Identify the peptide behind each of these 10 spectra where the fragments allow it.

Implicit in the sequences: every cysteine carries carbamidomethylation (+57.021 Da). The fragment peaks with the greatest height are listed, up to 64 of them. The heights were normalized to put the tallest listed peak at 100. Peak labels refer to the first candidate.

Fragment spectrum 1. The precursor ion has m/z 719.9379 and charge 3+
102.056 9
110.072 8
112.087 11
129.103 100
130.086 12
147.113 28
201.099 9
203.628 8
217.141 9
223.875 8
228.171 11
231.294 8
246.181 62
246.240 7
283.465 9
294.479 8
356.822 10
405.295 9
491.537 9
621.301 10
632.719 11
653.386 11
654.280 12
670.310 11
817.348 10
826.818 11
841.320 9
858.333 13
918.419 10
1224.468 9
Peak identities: none
Rank 1: unassigned

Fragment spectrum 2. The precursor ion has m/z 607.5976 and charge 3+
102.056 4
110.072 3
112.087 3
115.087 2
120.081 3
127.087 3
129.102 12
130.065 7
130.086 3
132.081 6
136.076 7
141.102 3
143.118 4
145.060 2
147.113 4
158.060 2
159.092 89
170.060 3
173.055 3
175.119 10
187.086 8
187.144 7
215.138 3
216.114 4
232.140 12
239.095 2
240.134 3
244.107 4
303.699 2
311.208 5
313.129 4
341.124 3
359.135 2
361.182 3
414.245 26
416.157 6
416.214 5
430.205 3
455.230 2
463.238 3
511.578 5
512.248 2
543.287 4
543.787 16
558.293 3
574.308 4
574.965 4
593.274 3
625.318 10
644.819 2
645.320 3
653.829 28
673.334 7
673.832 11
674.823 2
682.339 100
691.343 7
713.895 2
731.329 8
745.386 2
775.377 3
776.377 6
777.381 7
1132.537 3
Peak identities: none
Rank 1: none found

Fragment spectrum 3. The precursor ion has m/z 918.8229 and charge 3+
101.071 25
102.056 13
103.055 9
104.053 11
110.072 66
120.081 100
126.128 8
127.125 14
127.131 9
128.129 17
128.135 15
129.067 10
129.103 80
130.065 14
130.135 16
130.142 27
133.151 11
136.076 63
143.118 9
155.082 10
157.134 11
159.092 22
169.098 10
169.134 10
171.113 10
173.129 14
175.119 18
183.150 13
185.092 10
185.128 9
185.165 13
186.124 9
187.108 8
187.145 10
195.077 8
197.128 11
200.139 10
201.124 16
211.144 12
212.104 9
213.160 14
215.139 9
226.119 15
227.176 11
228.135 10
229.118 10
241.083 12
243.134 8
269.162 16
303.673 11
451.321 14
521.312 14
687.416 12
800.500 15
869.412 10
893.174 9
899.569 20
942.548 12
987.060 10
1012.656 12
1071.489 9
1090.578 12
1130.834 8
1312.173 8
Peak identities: none
Rank 1: not identified

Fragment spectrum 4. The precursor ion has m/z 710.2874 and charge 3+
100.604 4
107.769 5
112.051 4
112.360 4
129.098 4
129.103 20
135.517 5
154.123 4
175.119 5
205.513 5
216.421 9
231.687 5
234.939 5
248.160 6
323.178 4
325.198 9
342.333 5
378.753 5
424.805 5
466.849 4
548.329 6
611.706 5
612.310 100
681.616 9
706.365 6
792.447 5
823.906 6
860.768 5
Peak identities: none
Rank 1: unknown

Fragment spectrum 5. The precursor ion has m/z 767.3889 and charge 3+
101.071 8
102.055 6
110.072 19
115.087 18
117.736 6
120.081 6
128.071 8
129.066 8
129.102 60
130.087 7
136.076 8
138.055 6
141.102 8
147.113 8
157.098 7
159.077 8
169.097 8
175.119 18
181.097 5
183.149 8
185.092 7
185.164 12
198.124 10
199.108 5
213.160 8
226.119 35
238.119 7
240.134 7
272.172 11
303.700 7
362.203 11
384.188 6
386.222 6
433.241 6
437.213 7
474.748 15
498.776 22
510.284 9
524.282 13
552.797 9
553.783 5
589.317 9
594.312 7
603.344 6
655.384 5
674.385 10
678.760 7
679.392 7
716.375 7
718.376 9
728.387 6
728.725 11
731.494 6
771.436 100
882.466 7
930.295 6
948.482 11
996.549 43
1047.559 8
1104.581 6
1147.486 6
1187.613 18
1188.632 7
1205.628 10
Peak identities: none
Rank 1: not identified

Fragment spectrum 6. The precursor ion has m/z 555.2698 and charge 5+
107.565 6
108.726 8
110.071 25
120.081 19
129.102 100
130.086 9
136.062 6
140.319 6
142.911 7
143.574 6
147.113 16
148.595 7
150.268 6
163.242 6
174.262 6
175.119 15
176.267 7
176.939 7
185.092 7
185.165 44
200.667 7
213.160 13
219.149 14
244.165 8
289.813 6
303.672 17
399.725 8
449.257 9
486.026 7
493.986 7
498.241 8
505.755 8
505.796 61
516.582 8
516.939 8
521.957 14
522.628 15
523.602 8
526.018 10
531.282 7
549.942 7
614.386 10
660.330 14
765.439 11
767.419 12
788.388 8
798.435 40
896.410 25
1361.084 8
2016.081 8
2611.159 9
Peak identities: none
Rank 1: no peptide assigned

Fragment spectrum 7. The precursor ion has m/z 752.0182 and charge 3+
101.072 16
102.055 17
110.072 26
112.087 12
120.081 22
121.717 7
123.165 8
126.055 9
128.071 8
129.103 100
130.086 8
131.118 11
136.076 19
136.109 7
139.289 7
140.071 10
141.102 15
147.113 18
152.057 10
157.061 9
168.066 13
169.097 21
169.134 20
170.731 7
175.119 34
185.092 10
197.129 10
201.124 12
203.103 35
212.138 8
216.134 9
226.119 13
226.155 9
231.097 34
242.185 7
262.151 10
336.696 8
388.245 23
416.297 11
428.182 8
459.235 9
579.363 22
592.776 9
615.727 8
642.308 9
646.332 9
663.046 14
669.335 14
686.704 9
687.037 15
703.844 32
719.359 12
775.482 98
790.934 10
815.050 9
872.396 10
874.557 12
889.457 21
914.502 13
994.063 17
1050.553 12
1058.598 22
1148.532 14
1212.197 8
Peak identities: none
Rank 1: unidentified

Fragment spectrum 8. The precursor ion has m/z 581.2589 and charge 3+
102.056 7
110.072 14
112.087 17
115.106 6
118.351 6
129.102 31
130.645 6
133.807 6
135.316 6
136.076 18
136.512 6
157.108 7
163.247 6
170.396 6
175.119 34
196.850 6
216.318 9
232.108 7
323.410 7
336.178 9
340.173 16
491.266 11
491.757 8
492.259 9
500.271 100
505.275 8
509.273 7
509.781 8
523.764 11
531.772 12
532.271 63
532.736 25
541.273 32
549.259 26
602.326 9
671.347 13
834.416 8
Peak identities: none
Rank 1: no peptide assigned

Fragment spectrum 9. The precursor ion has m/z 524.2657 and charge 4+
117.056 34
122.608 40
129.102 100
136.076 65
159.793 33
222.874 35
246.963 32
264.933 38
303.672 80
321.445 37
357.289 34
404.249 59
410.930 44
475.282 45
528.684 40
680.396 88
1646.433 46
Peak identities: none
Rank 1: no reliable match

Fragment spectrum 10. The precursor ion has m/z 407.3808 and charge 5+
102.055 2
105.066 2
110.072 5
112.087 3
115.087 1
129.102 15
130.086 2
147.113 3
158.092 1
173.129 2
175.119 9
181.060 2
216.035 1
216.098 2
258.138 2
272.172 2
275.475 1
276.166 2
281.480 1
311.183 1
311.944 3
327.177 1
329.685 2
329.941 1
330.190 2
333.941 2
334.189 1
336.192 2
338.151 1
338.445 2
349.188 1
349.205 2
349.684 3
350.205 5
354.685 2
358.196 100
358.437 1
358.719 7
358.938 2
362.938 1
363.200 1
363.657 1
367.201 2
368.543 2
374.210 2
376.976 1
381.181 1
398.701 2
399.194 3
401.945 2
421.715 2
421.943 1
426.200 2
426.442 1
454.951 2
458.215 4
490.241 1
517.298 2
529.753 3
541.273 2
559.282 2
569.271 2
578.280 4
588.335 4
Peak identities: none
Rank 1: not identified

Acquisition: Organism of origin: Homo sapiens. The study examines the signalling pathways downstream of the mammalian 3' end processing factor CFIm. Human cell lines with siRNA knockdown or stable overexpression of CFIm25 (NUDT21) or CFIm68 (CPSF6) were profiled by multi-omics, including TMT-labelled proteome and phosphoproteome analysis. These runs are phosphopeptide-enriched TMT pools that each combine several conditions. MS used: Q Exactive HF.